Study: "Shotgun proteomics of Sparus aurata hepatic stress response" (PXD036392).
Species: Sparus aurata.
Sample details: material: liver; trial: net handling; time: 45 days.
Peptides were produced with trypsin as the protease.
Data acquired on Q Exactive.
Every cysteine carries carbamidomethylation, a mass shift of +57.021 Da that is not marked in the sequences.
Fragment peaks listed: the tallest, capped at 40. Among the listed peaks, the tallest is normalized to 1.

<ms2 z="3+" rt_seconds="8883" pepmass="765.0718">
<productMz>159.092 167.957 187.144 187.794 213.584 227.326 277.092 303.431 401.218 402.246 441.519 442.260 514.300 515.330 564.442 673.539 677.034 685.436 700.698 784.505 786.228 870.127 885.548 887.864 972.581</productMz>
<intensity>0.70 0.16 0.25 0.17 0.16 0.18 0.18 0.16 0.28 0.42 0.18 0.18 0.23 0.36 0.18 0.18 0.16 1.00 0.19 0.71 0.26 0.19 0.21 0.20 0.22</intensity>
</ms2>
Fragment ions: 402.246 = y4, 515.330 = y5 +L, 685.436 = y7 +GI, 784.505 = y8 +V, 885.548 = y9 +T, 972.581 = y10 +S, 401.218 = b3 +TLW, 514.300 = b4 +L, 187.144 = a2, 159.092 = imm W
Top candidate: TLWLCGYELANSTVGILGLGR [0.90]
Chemical formula: C103H165N27O30S
Matched intensity: 62%
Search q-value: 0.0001
From protein: Glyoxylate reductase/hydroxypyruvate reductase (grhprb, A0A671UDP4)
Position in protein: 174-194
Taxon: Sparus aurata
Observed mass: 2292.194 Da